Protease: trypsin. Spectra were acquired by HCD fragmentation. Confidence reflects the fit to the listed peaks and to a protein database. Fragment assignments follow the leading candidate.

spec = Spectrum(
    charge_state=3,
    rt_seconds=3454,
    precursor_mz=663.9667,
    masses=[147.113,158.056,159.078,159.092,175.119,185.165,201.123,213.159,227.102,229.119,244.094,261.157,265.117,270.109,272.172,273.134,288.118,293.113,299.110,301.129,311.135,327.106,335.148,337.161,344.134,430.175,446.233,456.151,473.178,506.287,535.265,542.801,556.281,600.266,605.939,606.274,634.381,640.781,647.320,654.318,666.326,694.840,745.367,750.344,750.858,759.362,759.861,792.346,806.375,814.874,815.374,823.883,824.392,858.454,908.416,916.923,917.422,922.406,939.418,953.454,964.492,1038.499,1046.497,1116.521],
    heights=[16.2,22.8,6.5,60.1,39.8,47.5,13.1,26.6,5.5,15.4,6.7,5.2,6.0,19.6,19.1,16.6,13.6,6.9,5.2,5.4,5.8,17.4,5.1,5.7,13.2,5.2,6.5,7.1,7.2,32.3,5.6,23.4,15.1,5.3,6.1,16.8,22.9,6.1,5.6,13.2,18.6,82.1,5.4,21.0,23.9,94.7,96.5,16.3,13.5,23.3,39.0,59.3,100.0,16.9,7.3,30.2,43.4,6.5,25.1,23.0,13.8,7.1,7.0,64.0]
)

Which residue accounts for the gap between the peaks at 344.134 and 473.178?
gap=129.044; residue=glutamate (E); residue mass=129.043

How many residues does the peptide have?
The peptide has 16 residues.

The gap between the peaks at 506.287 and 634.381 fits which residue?
Spacing 128.094 -> lysine (K), residue mass 128.095.

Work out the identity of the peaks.
- 175.119: y1 +R
- 272.172: y2 +P
- 506.287: y4 +PH
- 634.381: y5 +K
- 964.492: y8 +NTD
- 556.281: y9 2+ +F
- 666.326: y11 2+ +GY
- 694.840: y12 2+ +G
- 759.362: y13 2+ +E
- 823.883: y14 2+ +E
- 916.923: y15 2+ +W
- 158.056: b1 +(carb)-N
- 344.134: b2 +W
- 473.178: b3 +E
- 814.874: y14-H2O 2+
- 815.374: y14-NH3 2+
- 908.416: y15-NH3 2+
- 327.106: b2-NH3
- 456.151: b3-NH3
- 244.094: int(EGG)
- 159.092: W immonium
- 759.861: y13 2+ isotope
- 824.392: y14 2+ isotope
- 917.422: y15 2+ isotope

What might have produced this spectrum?
(carb)-NWEEGGYFNTDKPHPR (firm, 99%)

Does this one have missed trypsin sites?
Missed cleavages: none.